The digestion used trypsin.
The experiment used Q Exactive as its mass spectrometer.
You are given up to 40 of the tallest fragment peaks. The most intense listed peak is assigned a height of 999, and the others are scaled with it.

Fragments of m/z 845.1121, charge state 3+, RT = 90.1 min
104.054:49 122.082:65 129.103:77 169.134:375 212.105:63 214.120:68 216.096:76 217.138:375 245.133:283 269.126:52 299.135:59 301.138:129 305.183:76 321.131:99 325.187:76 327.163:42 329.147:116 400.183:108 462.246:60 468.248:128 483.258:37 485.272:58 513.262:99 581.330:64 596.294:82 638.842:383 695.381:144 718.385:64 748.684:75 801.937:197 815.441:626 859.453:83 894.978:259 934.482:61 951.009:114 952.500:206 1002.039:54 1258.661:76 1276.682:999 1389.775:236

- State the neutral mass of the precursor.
  The value is 2532.314 Da, the product of (m/z − 1.00728) and 3.

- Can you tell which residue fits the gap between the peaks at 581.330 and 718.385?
  The step is 137.055; histidine (H) has residue mass 137.059 and matches it.

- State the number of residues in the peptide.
  Number of residues: 24.

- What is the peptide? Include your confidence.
    LMANTTIADGGVLPNIHPHLYSAK (99%)

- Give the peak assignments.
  {"imm(M)": 104.054, "y1-H2O": 129.103, "internal PN": 212.105, "internal GGV": 214.120, "internal NT": 216.096, "a2": 217.138, "b2": 245.133, "y3": 305.183, "internal LPN": 325.187, "internal DGGV": 329.147, "internal PNIH": 462.246, "y4": 468.248, "y5": 581.330, "y11 2+": 638.842, "y12 2+": 695.381, "y6": 718.385, "y15 2+": 801.937, "y7": 815.441, "y16 2+": 859.453, "y17 2+": 894.978, "y8-H2O": 934.482, "y8": 952.500, "y19 2+": 1002.039, "y11-H2O": 1258.661, "y11": 1276.682, "y12": 1389.775}

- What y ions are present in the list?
  y3, y4, y5, y6, y7, y8, y11, y12, y15, y16, y17 and y19.

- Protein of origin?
  Histone H2A (GSPATT00037481001, A0CD29), residues 103 to 126.

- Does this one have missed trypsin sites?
  No.

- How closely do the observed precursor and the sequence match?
  The calculated m/z comes out at 845.1126, for an error of -0.6 ppm.